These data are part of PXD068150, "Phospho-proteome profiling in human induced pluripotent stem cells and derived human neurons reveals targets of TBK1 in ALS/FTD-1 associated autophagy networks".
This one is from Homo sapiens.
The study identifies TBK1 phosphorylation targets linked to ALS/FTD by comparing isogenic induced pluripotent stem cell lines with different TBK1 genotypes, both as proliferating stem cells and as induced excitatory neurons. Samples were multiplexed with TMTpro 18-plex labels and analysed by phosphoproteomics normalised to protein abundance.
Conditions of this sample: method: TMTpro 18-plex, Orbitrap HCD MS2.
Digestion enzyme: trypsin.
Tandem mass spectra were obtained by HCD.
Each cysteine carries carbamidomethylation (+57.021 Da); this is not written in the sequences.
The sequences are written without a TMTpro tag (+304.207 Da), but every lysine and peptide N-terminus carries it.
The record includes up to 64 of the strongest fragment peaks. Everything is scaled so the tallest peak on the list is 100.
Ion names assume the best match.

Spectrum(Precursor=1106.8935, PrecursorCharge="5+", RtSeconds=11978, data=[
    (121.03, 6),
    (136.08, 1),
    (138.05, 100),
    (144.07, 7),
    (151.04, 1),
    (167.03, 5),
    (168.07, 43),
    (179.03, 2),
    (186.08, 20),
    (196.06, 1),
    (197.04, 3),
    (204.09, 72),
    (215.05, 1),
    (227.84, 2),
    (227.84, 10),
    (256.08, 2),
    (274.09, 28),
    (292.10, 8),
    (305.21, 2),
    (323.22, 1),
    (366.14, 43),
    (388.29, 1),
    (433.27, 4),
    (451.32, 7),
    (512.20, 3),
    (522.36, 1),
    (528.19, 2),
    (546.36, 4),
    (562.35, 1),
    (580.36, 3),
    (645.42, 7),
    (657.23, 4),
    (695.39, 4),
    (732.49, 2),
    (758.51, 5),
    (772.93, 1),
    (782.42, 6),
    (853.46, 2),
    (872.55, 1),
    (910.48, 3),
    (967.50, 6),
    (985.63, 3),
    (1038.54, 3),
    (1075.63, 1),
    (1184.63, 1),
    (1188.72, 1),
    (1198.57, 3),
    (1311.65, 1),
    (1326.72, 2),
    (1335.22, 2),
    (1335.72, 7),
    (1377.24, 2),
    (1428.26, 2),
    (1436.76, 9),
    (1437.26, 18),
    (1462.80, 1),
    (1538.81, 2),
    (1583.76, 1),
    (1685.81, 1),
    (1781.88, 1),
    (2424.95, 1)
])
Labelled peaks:
138.05  HexNAc fragment
144.07  HexNAc fragment
168.07  HexNAc-2H2O
186.08  HexNAc-H2O
204.09  HexNAc
274.09  NeuAc-H2O
292.10  NeuAc
305.21  intact tag
366.14  HexHexNAc
433.27  b1
451.32  y1
528.19  Hex2HexNAc
546.36  b2
562.35  y2-H2O
580.36  y2
645.42  b3
657.23  HexHexNAcNeuAc
695.39  y3
758.51  b4
782.42  y4
853.46  y5
872.55  b5
910.48  y6
967.50  y7
985.63  b6
1038.54  y8
1198.57  y9
1311.65  y10
1335.22  Y0++
1436.76  Y1++
1437.26  Y1++ isotope
1583.76  y13
Candidate peptides: {"QLVLNLTGNTLCAGGASDEK with an N-glycan of about 2861 Da, composition not settled": "strong, 90%"}
Observed mass: 5529.431 Da